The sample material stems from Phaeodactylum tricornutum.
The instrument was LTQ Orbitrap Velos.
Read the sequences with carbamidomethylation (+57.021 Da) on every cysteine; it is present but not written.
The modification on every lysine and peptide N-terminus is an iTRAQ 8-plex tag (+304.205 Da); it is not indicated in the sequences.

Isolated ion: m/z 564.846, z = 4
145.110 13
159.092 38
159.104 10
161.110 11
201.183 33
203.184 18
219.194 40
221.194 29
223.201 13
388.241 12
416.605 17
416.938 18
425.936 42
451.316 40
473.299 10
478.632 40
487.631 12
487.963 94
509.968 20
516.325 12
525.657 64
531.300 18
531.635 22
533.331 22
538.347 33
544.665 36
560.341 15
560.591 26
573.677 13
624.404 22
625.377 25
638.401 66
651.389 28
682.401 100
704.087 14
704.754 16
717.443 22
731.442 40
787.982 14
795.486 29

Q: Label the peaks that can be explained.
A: 451.316 -> y1 +K, 538.347 -> y2 +S, 625.377 -> y3 +S, 682.401 -> y4 +G, 795.486 -> y5 +L, 533.331 -> b4++, 388.241 -> b5+++ +P, 638.401 -> b6++ +I, 425.936 -> b6+++, 731.442 -> b7++ +W, 487.963 -> b7+++, 787.982 -> b8++ +L, 525.657 -> b8+++, 544.665 -> b9+++ +G, 573.677 -> b10+++ +S, 560.341 -> parent-H2O++++, 560.591 -> parent-NH3++++, 159.092 -> Imm-W

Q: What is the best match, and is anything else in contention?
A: RDGKPIWLGSSK (confidence 99%)

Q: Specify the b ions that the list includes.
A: b4, b5, b6, b7, b8, b9 and b10.

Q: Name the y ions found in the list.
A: y1, y2, y3, y4 and y5.

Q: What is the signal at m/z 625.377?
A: m/z 625.377 is identified as y3, representing the last 3 residues (SSK), charge 1+.